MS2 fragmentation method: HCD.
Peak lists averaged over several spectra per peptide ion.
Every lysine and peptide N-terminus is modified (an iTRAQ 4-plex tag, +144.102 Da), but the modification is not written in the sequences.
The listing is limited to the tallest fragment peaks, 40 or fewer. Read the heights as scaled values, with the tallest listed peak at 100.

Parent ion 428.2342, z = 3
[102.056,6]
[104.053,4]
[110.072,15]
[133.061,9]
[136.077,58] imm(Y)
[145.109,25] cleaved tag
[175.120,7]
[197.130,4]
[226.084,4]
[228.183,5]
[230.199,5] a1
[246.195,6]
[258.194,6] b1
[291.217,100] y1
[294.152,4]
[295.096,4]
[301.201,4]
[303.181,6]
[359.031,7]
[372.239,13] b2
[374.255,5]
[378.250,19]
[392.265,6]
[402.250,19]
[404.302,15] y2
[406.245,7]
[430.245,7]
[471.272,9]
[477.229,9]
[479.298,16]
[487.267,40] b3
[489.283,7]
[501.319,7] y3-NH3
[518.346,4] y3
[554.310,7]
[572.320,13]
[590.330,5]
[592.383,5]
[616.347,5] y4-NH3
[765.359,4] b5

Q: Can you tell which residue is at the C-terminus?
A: Lysine, K.

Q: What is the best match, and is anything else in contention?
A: INDYDNIK - confident, 99%

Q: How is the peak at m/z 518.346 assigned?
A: The ion at m/z 518.346 is y3, corresponding to the last 3 residues (NIK), charge 1+.

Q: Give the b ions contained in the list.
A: b1, b2, b3 and b5.

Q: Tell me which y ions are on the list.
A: y1, y2 and y3.